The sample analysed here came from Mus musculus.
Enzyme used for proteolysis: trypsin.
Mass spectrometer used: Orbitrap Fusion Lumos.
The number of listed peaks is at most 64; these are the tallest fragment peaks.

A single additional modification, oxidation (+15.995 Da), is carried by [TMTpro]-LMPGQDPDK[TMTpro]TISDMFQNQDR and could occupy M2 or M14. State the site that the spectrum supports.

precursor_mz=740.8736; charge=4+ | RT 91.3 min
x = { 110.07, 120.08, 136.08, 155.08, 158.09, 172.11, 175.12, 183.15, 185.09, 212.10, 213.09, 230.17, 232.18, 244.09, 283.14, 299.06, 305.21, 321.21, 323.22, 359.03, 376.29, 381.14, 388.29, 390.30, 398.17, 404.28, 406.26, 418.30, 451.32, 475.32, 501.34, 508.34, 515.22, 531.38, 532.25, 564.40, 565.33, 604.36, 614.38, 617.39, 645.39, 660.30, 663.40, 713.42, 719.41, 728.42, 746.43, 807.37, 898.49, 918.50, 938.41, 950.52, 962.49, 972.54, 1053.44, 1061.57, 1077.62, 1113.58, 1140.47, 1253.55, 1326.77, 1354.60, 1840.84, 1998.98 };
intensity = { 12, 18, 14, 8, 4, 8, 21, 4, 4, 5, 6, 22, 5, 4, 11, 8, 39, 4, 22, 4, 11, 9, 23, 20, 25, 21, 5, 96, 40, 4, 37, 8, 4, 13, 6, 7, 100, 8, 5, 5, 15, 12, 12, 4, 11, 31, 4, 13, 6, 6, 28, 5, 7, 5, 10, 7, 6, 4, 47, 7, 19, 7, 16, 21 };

b2 at 565.33, y7 at 938.41 and y9 at 1140.47 can be explained by M2 but not by M14. The location is M2: [TMTpro]-LM[Oxidation]PGQDPDK[TMTpro]TISDMFQNQDR.

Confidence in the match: confident
Fragment matches: 120.08 = F immonium, 155.08 = int. PG, 158.09 = y1-NH3, 175.12 = y1, 185.09 = int. DP-CO, 213.09 = int. DP, 244.09 = int. QD, 283.14 = int. PGQ, 305.21 = whole tag, 390.30 = a1, 398.17 = int. PGQD, 418.30 = b1, 501.34 = b2-CH4SO, 515.22 = y4-NH3, 532.25 = y4, 565.33 = b2, 645.39 = int. PDK[TMTpro], 660.30 = y5, 719.41 = b4, 746.43 = int. PDK[TMTpro]T, 807.37 = y6, 898.49 = b6-CH4SO, 938.41 = y7, 962.49 = b6, 1053.44 = y8, 1140.47 = y9, 1253.55 = y10, 1354.60 = y11, 1998.98 = y14